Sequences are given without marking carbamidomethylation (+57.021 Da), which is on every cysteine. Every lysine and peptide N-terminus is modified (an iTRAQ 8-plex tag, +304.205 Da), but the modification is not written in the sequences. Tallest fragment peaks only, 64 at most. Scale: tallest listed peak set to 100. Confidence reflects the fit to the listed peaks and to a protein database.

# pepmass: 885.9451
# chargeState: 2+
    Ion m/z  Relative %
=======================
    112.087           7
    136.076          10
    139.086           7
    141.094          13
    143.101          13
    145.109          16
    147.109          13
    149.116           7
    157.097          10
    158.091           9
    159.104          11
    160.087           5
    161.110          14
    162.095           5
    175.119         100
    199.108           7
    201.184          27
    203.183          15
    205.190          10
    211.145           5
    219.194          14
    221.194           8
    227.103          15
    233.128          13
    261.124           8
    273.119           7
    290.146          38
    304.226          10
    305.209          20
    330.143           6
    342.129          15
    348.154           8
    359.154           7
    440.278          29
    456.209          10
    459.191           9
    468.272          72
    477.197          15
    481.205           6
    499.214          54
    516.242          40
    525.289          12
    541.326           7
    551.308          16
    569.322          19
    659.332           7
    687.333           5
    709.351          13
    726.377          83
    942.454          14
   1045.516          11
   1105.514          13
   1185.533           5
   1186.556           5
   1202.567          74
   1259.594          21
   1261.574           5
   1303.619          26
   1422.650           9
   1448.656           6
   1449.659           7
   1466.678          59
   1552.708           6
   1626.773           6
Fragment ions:
y1+ +R	175.119
y2+ +D	290.146
y4+ +PE	516.242
y6+ +PL	726.377
y8+ +SE	942.454
y9+ +Y	1105.514
y10+ +P	1202.567
y11+ +T	1303.619
b1+ +Y	468.272
b2+ +T	569.322
b6+	1045.516
y1-NH3+	158.091
y2-NH3+	273.119
y4-NH3+	499.214
y6-NH3+	709.351
y10-NH3+	1185.533
b2-H2O+	551.308
a1+	440.278
a2+	541.326
int(TP)	199.108
int(PL)	211.145
int(EP)	227.103
int(PY-CO)	233.128
int(PY)	261.124
int(PYS-H2O)	330.143
int(PED)	342.129
int(PYS)	348.154
int(PYSE)	477.197
int(PYSEPL)	687.333
imm R-NH3	112.087
imm Y	136.076
Candidates: {"YTPYSEPLPEDR": "near certain"}
Error: -1.3 ppm
Intensity explained: 65%
Backbone bonds with an ion: 8 of 11
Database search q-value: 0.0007
From protein: oligopeptidase A (PHATRDRAFT_8670, B7FPG9)
Position in protein: 626-637
Order not fixed by the main ion series: S5-E6, P7-L8, P9-E10

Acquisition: The biological material was derived from Phaeodactylum tricornutum. Sample details: material: cells. Proteolytic enzyme: trypsin. What were the spectra measured on? LTQ Orbitrap Velos.